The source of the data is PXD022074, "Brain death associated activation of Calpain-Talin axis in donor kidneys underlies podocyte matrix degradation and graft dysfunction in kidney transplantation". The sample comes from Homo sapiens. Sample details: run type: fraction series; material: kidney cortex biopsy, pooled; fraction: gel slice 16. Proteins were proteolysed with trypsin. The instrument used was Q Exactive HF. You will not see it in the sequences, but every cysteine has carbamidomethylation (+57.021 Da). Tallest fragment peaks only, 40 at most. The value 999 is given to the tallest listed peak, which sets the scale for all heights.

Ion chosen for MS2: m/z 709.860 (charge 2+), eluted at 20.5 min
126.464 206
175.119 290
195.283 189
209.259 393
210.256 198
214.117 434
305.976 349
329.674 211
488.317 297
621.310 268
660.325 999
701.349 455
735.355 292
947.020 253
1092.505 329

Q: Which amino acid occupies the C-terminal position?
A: Arginine, written R.

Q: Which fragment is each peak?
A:
y12++: 660.325
parent-NH3++: 701.349
b3: 214.117
y9: 1092.505
y6: 735.355
y1: 175.119
y5: 621.310

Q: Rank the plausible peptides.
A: VGGLNDKNCTGKR
Assignment confidence: 0.99
Also possible: none close